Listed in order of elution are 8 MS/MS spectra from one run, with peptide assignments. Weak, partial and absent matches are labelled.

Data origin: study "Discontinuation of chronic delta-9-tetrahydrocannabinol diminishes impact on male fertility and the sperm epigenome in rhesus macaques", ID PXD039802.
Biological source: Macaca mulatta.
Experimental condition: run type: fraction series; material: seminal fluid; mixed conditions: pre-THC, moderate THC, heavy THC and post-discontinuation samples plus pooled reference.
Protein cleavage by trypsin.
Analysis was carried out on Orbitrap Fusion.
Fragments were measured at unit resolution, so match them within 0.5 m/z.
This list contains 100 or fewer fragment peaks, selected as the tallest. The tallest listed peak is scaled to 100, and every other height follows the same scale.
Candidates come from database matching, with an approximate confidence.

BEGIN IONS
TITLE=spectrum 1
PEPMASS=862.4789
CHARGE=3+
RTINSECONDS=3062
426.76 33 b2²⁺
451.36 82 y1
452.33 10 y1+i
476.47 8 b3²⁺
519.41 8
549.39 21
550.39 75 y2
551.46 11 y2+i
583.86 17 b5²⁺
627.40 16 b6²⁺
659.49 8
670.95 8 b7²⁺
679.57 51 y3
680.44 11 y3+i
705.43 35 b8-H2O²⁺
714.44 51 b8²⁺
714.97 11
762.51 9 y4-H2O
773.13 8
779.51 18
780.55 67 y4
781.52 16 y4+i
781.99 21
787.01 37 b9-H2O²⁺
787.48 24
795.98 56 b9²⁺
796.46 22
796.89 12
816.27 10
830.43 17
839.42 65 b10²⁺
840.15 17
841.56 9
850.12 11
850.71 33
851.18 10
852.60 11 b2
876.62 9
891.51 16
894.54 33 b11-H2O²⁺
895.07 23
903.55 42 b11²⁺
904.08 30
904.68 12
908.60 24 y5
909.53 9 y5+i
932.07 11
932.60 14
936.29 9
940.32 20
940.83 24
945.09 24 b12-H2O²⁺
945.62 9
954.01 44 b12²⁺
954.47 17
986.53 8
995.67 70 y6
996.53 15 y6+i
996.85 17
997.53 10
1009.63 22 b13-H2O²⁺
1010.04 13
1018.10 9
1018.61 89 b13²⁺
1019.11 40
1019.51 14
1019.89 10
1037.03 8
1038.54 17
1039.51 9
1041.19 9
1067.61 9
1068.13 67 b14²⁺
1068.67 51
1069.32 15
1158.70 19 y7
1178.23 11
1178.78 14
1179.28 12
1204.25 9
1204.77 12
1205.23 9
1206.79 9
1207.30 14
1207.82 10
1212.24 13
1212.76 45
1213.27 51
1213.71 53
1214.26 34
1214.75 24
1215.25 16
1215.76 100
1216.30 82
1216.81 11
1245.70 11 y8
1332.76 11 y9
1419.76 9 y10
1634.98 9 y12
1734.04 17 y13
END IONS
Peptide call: [TMTpro]-K[TMTpro]DVSQSSSYSQTEVK[TMTpro], 99%
Elemental formula: C93[13C]21H188N22[15N]6O38
Bonds covered: 12 of 14
Precursor neutral mass: 2584.415 Da

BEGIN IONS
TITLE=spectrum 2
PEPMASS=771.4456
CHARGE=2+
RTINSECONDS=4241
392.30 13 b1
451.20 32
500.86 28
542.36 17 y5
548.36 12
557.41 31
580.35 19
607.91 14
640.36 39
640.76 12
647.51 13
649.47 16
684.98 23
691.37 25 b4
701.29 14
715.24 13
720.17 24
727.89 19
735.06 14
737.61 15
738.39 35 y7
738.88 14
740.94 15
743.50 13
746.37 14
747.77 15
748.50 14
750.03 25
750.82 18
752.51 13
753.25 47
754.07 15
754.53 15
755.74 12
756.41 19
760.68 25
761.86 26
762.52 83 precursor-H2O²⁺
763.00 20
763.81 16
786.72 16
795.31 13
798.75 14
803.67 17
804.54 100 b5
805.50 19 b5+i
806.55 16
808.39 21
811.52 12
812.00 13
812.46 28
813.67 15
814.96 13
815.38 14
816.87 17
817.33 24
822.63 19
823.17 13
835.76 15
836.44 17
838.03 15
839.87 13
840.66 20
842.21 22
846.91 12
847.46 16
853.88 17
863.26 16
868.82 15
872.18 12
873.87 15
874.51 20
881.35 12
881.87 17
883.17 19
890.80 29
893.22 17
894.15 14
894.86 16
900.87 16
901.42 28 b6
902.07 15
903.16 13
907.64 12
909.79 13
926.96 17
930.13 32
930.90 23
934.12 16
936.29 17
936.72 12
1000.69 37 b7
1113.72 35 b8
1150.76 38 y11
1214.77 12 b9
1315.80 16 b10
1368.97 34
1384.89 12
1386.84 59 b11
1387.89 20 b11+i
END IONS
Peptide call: [TMTpro]-SPTTLPVITTAH, 99%
Elemental formula: C63[13C]7H117N15[15N]2O21
Bonds covered: 9 of 11
Precursor neutral mass: 1540.877 Da

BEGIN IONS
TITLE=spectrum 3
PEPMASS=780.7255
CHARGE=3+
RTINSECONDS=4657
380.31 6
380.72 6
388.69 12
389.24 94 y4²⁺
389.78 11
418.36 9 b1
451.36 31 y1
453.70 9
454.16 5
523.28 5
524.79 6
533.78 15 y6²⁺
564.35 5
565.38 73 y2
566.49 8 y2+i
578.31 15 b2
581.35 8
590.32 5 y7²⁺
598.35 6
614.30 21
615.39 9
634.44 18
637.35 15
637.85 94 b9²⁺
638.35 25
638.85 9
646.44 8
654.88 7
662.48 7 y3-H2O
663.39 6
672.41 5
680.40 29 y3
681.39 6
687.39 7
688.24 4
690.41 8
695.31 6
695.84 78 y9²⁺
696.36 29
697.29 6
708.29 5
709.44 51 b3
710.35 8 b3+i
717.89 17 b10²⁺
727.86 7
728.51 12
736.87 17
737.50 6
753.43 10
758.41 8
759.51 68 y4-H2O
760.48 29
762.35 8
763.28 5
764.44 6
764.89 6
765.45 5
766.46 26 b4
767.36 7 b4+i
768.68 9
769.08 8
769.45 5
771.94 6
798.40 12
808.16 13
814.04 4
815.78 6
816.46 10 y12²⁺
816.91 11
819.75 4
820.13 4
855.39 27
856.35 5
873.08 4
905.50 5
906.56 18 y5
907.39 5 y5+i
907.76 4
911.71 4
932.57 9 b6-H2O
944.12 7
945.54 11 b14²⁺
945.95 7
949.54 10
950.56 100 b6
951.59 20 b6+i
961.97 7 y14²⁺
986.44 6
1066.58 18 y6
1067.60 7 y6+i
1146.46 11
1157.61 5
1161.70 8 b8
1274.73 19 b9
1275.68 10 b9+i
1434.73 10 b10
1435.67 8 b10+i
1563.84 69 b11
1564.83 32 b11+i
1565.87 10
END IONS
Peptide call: [TMTpro]-LC[Carbamidomethyl]MGPSPNLC[Carbamidomethyl]EPN[Deamidated]NK[TMTpro], 80%; [TMTpro]-LC[Carbamidomethyl]MGPSPNLC[Carbamidomethyl]EPNN[Deamidated]K[TMTpro], 15%
Precursor neutral mass: 2339.155 Da

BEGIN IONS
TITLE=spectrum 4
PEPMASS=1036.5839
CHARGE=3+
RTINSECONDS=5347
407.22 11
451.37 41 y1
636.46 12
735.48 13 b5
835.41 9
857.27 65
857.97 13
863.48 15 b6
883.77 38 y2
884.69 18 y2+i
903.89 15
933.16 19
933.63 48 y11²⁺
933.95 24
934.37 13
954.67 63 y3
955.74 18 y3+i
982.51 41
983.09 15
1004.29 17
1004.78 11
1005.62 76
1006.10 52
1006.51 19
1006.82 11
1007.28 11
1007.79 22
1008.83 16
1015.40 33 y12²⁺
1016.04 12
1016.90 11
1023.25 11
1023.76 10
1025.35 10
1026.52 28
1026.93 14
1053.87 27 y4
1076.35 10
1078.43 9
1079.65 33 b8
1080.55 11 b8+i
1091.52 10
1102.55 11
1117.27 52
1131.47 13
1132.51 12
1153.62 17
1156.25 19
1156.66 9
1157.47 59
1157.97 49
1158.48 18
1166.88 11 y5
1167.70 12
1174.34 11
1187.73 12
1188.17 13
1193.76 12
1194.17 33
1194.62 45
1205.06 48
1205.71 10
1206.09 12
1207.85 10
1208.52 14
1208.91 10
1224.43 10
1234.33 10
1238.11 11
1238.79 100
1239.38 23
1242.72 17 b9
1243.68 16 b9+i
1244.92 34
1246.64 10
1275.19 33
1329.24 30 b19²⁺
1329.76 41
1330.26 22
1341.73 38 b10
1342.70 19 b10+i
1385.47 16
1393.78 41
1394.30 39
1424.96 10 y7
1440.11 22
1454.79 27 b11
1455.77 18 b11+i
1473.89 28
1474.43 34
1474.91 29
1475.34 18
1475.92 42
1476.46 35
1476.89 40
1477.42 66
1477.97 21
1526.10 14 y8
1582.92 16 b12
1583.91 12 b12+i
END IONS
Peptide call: [TMTpro]-TQGGSQTN[Deamidated]YVLQTEELVAK[TMTpro]K[TMTpro], 90%
Elemental formula: C118[13C]21H230N28[15N]6O44
Bonds covered: 13 of 19
Precursor neutral mass: 3106.730 Da

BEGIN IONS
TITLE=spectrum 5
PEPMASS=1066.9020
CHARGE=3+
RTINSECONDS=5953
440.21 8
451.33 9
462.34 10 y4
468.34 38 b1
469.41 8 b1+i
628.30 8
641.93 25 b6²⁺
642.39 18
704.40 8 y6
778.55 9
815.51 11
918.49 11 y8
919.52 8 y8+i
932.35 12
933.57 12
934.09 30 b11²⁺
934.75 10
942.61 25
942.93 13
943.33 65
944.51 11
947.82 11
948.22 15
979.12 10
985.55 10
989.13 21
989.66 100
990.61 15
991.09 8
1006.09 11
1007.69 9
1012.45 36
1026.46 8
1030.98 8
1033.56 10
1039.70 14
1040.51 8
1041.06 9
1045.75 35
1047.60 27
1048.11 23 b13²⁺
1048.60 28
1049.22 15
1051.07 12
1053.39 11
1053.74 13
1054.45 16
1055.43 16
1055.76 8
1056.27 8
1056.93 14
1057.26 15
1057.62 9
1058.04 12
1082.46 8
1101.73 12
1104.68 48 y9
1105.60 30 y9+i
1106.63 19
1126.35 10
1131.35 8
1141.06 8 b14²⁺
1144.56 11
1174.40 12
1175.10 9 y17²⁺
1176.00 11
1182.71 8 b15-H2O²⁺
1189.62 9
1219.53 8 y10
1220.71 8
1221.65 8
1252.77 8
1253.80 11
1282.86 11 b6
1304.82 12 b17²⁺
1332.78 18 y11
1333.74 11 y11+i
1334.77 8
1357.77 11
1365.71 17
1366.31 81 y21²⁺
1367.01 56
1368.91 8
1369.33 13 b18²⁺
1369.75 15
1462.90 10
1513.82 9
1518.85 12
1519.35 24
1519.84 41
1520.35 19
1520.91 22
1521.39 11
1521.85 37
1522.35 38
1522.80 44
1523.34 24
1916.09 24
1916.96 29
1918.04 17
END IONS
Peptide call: [TMTpro]-YPALTK[TMTpro]PEN[Deamidated]QDIDWTLLEGETR, 55%; [TMTpro]-YPALTK[TMTpro]PENQ[Deamidated]DIDWTLLEGETR, 25%; something else, 20%
Precursor neutral mass: 3197.684 Da

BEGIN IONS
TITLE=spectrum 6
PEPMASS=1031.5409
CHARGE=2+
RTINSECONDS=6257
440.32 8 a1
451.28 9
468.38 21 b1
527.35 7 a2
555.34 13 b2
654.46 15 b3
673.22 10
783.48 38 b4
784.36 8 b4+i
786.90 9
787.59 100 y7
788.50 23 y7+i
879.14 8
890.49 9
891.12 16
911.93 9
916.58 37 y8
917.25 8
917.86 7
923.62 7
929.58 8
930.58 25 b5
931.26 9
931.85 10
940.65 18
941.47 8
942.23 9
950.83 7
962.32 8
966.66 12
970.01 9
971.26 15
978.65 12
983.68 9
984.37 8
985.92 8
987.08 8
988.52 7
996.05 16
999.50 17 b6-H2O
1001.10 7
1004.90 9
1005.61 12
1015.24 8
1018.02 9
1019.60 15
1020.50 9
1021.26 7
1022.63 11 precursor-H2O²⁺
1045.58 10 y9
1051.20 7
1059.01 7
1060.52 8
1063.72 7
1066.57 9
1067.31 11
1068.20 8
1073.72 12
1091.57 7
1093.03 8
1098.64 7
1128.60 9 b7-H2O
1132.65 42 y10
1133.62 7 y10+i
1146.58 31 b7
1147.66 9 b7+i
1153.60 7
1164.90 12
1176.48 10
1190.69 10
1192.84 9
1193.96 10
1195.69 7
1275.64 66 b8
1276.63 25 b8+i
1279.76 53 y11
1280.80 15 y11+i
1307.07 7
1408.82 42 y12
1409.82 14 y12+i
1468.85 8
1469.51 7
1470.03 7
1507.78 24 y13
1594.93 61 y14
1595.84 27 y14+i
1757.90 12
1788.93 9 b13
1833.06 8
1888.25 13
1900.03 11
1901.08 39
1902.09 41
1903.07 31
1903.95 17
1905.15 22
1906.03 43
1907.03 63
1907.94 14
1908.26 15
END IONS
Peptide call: [TMTpro]-YSVEFSEEPFGVIVR, 99%
Elemental formula: C90[13C]7H145N19[15N]2O28
Bonds covered: 9 of 14
Precursor neutral mass: 2061.067 Da

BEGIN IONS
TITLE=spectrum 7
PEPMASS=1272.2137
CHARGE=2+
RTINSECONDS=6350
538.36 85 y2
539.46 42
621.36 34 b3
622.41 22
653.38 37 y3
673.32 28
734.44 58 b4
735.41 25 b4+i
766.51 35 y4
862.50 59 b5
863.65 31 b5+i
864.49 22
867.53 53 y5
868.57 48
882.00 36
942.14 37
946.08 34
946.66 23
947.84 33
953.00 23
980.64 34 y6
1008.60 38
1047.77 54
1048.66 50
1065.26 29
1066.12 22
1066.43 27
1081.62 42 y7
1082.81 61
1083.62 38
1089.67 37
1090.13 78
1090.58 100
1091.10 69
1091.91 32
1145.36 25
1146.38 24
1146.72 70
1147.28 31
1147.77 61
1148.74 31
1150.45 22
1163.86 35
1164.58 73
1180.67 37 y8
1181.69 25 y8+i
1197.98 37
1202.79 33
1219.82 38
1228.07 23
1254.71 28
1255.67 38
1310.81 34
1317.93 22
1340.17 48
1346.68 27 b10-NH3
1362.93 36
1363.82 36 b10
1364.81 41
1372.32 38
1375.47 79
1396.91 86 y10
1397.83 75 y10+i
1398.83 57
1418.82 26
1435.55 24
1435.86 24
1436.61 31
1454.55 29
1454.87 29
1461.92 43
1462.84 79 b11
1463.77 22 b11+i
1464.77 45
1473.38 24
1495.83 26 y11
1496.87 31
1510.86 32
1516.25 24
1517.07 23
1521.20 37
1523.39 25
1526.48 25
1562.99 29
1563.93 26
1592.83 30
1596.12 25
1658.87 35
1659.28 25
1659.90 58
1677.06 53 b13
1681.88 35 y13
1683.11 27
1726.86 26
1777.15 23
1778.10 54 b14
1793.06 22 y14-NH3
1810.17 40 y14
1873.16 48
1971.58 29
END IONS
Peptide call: [TMTpro]-TSQIQGQ[Deamidated]VSEVTLTLDSK[TMTpro], 50%; [TMTpro]-TSQIQGQVSEVTLTLDSK[TMTpro] selected as M+1, 20%; something else, 30%
Precursor neutral mass: 2542.413 Da

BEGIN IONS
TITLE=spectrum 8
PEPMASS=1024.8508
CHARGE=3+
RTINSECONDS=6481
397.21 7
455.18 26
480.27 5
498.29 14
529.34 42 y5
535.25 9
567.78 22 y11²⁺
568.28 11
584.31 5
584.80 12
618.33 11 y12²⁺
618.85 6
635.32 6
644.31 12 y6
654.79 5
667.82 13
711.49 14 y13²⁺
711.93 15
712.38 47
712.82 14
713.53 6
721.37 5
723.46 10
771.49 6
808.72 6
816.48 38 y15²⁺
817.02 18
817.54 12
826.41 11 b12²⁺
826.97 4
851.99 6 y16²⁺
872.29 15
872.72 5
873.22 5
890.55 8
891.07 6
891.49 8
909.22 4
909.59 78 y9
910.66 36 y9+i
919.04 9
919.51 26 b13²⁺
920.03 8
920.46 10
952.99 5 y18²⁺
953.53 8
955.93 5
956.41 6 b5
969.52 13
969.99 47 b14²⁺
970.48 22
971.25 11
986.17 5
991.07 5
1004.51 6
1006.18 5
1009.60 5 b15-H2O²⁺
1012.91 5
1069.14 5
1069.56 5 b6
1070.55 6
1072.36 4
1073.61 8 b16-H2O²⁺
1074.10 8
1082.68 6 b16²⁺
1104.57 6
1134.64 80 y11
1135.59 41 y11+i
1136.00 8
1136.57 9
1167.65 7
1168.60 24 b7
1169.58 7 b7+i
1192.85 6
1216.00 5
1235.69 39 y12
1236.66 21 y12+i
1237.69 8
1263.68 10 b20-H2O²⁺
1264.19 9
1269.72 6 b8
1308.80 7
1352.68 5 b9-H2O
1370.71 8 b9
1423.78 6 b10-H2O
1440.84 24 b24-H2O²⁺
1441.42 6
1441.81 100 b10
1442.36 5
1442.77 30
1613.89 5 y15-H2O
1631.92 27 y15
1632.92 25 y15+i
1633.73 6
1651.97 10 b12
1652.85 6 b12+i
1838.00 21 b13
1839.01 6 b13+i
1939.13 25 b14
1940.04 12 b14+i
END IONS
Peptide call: [TMTpro]-DFC[Carbamidomethyl]NN[Deamidated]LVTTAPLWTPQPPADPGSLR, 35%; [TMTpro]-DFC[Carbamidomethyl]N[Deamidated]NLVTTAPLWTPQPPADPGSLR, 35%; something else, 30%
Precursor neutral mass: 3071.531 Da